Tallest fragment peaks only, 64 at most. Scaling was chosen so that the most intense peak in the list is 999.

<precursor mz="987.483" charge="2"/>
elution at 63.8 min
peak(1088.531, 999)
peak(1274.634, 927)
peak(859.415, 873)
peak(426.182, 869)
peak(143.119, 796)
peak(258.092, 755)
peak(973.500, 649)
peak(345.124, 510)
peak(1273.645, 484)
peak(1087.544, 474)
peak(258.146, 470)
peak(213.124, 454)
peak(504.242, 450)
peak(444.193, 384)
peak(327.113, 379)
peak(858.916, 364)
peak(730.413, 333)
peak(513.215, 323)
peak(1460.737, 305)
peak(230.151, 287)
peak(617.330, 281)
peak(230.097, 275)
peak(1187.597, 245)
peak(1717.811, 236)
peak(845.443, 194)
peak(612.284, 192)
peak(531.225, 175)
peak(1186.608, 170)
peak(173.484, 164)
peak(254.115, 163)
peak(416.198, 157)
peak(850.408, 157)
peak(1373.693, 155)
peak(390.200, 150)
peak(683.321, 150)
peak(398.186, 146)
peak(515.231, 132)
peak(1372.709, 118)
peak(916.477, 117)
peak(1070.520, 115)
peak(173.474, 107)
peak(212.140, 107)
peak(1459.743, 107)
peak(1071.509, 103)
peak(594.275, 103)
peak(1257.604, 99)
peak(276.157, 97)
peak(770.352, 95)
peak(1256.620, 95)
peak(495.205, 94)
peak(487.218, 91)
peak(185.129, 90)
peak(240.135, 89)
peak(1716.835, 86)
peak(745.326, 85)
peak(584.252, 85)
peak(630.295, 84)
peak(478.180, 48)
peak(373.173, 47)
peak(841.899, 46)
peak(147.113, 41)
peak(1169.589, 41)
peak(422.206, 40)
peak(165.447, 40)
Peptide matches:
1. [Carbamidomethyl]-LSPC[Carbamidomethyl]SVSVNGADLLNNEK (confidence 0.75)
2. another sequence or form (confidence 0.25)
Precursor neutral mass: 1972.951 Da
Identified fragments: 143.119 -> a1 | 147.113 -> y1 | 230.097 -> int(PC[Carbamidomethyl]-CO) | 230.151 -> a2 | 240.135 -> b2-H2O | 258.092 -> int(PC[Carbamidomethyl]) | 258.146 -> b2 | 276.157 -> y2 | 327.113 -> int(SPC[Carbamidomethyl]-H2O) | 345.124 -> int(SPC[Carbamidomethyl]) | 373.173 -> y3-NH3 | 390.200 -> y3 | 444.193 -> int(PC[Carbamidomethyl]SV) | 487.218 -> y4-NH3 | 504.242 -> y4 | 515.231 -> b4 | 531.225 -> int(PC[Carbamidomethyl]SVS) | 584.252 -> b5-H2O | 617.330 -> y5 | 630.295 -> int(PC[Carbamidomethyl]SVSV) | 683.321 -> b6-H2O | 730.413 -> y6 | 770.352 -> b7-H2O | 845.443 -> y7 | 850.408 -> y16-NH3++ | 858.916 -> y16++ | 916.477 -> y8 | 973.500 -> y9 | 1070.520 -> y10-NH3 | 1087.544 -> y10 | 1169.589 -> y11-NH3 | 1186.608 -> y11 | 1256.620 -> y12-NH3 | 1273.645 -> y12 | 1372.709 -> y13 | 1459.743 -> y14 | 1716.835 -> y16

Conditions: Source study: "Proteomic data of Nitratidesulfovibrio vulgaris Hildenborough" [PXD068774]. Biological source: Nitratidesulfovibrio vulgaris str. Hildenborough. Cleaved with trypsin. Fragment spectra were generated by HCD and measured on Orbitrap Fusion.